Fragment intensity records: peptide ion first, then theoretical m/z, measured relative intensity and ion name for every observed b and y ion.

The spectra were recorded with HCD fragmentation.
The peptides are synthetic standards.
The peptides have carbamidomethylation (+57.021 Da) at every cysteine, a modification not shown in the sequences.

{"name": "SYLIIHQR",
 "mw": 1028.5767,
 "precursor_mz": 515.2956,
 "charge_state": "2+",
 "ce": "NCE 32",
 "data": [[175.119,100,"y1"],[251.103,729,"b2"],[277.164,140,"y4^2"],[303.178,140,"y2"],[333.706,80,"y5^2"],[364.187,519,"b3"],[390.248,230,"y6^2"],[440.236,529,"y3"],[471.780,30,"y7^2"],[477.271,60,"b4"],[553.320,999,"y4"],[666.405,989,"y5"],[779.489,719,"y6"]]}

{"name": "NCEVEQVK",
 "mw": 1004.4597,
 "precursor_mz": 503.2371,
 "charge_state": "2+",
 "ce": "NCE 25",
 "data": [[147.113,250,"y1"],[246.181,200,"y2"],[275.081,659,"b2"],[374.240,170,"y3"],[404.123,250,"b3"],[446.216,559,"y7^2"],[602.351,639,"y5"],[632.234,50,"b5"],[731.393,999,"y6"],[760.293,20,"b6"],[859.361,80,"b7"],[891.424,80,"y7"]]}

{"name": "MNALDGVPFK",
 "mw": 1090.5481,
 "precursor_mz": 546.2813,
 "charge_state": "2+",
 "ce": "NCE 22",
 "data": [[147.113,70,"y1"],[246.091,879,"b2"],[294.181,40,"y2"],[317.128,729,"b3"],[391.234,939,"y3"],[423.740,40,"y8^2"],[430.212,160,"b4"],[480.761,110,"y9^2"],[545.239,120,"b5"],[547.324,380,"y5"],[602.260,20,"b6"],[662.351,979,"y6"],[701.329,150,"b7"],[775.435,619,"y7"],[846.472,999,"y8"],[945.450,20,"b9"],[960.515,440,"y9"]]}

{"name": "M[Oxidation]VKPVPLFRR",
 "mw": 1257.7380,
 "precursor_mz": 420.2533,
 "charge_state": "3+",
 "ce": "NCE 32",
 "data": [[175.119,230,"y1"],[247.111,40,"b2"],[344.716,490,"y5^2"],[394.250,80,"y6^2"],[442.777,999,"y7^2"],[478.288,40,"y3"],[506.824,430,"y8^2"],[556.359,70,"y9^2"],[571.327,30,"b5"],[591.373,20,"y4"],[688.425,200,"y5"],[787.494,20,"y6"],[884.547,30,"y7"]]}

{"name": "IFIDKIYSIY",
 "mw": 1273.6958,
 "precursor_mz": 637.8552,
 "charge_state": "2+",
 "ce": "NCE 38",
 "data": [[182.081,999,"y1"],[261.160,969,"b2"],[295.165,180,"y2"],[374.244,110,"b3"],[382.197,20,"y3"],[447.260,20,"b7^2"],[489.271,170,"b4"],[617.366,390,"b5"],[730.450,310,"b6"],[786.440,40,"y6"],[893.513,60,"b7"],[901.467,70,"y7"],[980.545,170,"b8"],[1014.551,70,"y8"]]}

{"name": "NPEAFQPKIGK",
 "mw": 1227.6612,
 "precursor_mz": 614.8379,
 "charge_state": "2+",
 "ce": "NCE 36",
 "data": [[147.113,90,"y1"],[204.134,330,"y2"],[212.103,320,"b2"],[317.218,290,"y3"],[341.146,220,"b3"],[412.183,160,"b4"],[445.313,90,"y4"],[542.366,999,"y5"],[557.816,250,"y10^2"],[559.251,40,"b5"],[670.425,50,"y6"],[687.310,40,"b6"],[817.493,250,"y7"],[888.530,360,"y8"],[1017.573,150,"y9"],[1025.542,10,"b9"]]}